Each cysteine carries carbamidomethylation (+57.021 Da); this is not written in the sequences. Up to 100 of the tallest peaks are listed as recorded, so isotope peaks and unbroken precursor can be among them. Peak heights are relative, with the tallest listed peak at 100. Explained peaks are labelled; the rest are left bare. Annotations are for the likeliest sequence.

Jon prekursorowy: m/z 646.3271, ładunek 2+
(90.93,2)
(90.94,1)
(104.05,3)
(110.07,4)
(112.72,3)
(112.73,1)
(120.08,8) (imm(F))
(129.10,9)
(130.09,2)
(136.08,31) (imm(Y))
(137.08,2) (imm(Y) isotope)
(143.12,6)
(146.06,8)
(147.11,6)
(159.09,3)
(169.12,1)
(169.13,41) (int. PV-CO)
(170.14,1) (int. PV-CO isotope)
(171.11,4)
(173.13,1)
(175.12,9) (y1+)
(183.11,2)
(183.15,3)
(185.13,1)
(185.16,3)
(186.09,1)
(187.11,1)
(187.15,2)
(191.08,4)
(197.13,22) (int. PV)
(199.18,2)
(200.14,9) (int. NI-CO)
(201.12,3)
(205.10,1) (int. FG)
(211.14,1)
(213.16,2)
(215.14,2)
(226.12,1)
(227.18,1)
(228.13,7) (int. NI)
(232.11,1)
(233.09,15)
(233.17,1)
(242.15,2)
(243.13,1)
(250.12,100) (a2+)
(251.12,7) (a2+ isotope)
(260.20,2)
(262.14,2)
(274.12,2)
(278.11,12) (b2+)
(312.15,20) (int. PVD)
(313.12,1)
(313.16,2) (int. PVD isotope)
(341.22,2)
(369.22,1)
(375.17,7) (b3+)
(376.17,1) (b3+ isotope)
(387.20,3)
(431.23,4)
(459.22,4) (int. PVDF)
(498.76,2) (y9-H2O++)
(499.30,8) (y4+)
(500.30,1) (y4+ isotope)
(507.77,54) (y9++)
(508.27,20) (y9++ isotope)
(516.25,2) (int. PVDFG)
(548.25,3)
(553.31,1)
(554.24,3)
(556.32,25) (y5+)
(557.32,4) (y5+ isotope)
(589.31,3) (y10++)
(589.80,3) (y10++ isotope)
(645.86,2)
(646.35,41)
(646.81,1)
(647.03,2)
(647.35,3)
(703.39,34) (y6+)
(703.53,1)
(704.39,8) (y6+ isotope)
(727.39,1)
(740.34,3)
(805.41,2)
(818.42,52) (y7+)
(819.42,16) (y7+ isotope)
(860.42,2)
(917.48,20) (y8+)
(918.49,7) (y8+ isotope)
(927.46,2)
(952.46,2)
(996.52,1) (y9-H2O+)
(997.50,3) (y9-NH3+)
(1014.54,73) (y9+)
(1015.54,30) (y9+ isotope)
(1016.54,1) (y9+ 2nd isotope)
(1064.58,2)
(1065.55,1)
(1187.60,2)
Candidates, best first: {"NYPVDFGPNIR": 0.99}
Modified residues: none
Calculated monoisotopic mass: 1290.6357 Da
Bonds covered: 8 of 10
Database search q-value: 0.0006
Protein's organism: Psylliodes chrysocephalus

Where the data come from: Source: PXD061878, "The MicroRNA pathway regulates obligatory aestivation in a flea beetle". The sample derives from Psylliodes chrysocephalus. Sample conditions: material: whole body, adult females (pool of 4). Proteins were digested with trypsin. Peptides were fragmented with HCD and the spectra were recorded on Q Exactive.